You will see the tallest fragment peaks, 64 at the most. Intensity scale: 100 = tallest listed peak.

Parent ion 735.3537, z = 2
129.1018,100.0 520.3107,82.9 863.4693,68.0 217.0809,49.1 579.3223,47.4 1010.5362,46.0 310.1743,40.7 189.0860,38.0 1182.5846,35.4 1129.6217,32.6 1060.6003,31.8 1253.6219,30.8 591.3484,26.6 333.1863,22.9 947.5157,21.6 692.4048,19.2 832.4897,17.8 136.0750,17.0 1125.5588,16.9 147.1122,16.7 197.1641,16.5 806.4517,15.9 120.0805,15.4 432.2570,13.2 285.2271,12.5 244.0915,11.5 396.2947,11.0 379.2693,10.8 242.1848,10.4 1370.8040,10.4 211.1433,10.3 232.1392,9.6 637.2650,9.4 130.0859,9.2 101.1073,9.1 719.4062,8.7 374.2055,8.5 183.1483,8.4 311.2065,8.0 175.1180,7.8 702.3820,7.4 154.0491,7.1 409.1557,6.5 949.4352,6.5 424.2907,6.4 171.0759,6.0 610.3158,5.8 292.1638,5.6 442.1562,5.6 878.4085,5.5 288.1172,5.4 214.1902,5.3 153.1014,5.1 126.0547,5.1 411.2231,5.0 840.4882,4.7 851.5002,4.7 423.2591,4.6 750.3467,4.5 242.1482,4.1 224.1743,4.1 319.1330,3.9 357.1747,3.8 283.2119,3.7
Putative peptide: SEAGDFGNIFVTGR (secure)
Theoretical neutral mass: 1468.6947 Da; Precursor error: -1.2 ppm; Share of listed intensity explained: 41%; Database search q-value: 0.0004; Source protein: Synaptotagmin-like protein 4 (SYTL4, Q96C24); Residues: 346-359; Taxon: Homo sapiens; Cleavage: one end was not made by the enzyme; Order taken from the database: S1-E2
Matched peaks: 120.0805 = imm. F; 175.1180 = y1; 189.0860 = a2; 217.0809 = b2; 232.1392 = y2; 244.0915 = int. AGD; 288.1172 = b3; 333.1863 = y3; 432.2570 = y4; 442.1562 = b5-H2O; 579.3223 = y5; 692.4048 = y6; 806.4517 = y7; 863.4693 = y8; 1010.5362 = y9; 1125.5588 = y10; 1182.5846 = y11; 1253.6219 = y12

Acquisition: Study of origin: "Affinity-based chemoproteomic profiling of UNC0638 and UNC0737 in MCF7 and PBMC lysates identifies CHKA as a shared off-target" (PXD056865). The sample originates from Homo sapiens. Experimental condition: strain: peripheral blood mononuclear cells; material: whole cell lysate; extract: affinity pull-down on immobilised UNC0965 (biotinylated UNC0638). Proteolytic enzyme: trypsin. These spectra were measured on Q Exactive. Where isotope peaks gave a fragment's charge, it was converted to its singly charged m/z.